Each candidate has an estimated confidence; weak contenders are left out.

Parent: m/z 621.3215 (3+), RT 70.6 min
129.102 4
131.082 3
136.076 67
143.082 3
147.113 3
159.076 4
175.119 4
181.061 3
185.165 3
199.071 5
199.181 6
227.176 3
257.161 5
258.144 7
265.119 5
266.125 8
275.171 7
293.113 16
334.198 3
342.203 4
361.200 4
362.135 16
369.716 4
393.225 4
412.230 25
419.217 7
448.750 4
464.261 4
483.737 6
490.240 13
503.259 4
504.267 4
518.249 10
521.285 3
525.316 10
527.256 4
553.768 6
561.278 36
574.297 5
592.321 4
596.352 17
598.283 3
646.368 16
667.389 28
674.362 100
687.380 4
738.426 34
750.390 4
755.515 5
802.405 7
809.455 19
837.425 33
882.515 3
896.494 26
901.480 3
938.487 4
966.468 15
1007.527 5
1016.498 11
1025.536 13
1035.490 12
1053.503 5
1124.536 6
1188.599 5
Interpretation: RAFDAIYESAAAAIHQK (0.99)
PTMs: none; Error: -3.0 ppm; Backbone bonds with an ion: 13 of 16; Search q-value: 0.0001; Order not shown by the fragments: R1-D4
Peak identities:
mz,ion
129.102,y1-H2O
131.082,SA-CO internal
136.076,immonium Y
143.082,AA internal
147.113,y1
159.076,SA internal
257.161,y2-H2O
258.144,y2-NH3
265.119,YE-CO internal
266.125,HQ internal
275.171,y2
293.113,YE internal
334.198,y6++
361.200,y7-NH3++
369.716,y7++
393.225,AAIH internal
412.230,y3
419.217,b7++
448.750,y9++
483.737,b8++
490.240,b4
504.267,y10-H2O++
518.249,b9-H2O++
525.316,y4
527.256,b9++
553.768,b10-H2O++
561.278,b5
596.352,y5
646.368,a6
667.389,y6
674.362,b6
738.426,y7
809.455,y8
837.425,b7
896.494,y9
966.468,b8
1007.527,y10-H2O
1025.536,y10
1035.490,b9-H2O
1053.503,b9
1124.536,b10
1188.599,y11

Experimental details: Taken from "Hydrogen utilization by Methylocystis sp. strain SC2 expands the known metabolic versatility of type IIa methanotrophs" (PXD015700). The sample was obtained from Methylocystis hydrogenophila. The sample: strain: SC2; material: cells. The digest was prepared with trypsin. Note that the instrument was Q Exactive.